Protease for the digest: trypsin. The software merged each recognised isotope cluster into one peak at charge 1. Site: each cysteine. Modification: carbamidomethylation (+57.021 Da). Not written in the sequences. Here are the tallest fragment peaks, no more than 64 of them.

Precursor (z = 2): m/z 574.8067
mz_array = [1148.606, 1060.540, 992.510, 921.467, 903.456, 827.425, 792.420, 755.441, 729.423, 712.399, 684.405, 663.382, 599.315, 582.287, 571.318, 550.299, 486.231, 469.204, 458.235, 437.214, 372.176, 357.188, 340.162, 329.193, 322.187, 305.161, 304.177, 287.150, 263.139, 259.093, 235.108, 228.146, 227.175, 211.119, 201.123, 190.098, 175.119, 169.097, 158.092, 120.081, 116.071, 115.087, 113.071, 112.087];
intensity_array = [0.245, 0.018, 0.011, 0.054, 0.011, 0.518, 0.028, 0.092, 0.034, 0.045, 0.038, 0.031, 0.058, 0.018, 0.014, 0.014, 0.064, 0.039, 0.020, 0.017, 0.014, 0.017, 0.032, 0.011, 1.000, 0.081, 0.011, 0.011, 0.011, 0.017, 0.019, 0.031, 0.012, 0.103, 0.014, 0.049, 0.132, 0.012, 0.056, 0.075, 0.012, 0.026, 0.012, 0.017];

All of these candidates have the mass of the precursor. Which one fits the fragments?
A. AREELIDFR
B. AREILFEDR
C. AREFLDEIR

The answer is A.

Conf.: confident, 99%
Labelled peaks:
112.087,Imm-R-NH3
120.081,Imm-F
158.092,y1-NH3
175.119,y1
211.119,b2-NH3
227.175,internal LI
228.146,b2
235.108,b4-NH3^2+
259.093,internal EE
304.177,y2-H2O
305.161,y2-NH3
322.187,y2
329.193,a3
340.162,b3-NH3
357.188,b3
372.176,internal EEL
437.214,y3
458.235,a4
469.204,b4-NH3
486.231,b4
550.299,y4
571.318,a5
582.287,b5-NH3
599.315,b5
663.382,y5
684.405,a6
712.399,b6
792.420,y6
827.425,b7
903.456,y7-H2O
921.467,y7
1060.540,y8-NH3
1148.606,parent